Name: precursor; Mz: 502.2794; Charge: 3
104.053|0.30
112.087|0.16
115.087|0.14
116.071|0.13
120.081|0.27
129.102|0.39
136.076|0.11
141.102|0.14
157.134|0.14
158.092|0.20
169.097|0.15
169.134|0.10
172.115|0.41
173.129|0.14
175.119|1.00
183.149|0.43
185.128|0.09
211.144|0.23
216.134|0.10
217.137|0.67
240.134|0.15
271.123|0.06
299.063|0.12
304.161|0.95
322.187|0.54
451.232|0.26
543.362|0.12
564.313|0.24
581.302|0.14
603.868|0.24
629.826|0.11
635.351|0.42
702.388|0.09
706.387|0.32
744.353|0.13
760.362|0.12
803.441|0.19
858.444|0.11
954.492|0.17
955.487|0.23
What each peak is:
* 175.119 = y1
* 322.187 = y2
* 451.232 = y3
* 564.313 = y4
* 635.351 = y5
* 706.387 = y6
* 803.441 = y7
* 702.388 = b6
* 158.092 = y1-NH3
* 173.129 = a2
* 240.134 = PAA internal
* 104.053 = imm M
* 112.087 = imm R-NH3
* 120.081 = imm F
Sequence: ISKIEMPAAIEFR
Reliability: high, 99%
Competing matches: none
PTMs: none
Elemental formula: C68H113N17O19S
Mass error: +2.9 ppm
Explained intensity: 43%
Backbone bonds with an ion: 7 of 12
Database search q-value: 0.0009
Precursor neutral mass: 1503.816 Da

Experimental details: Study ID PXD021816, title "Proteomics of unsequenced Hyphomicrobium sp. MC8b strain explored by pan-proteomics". This one is from Hyphomicrobium sp. MC8b. Protease for the digest: trypsin. The peptides were measured on Q Exactive HF.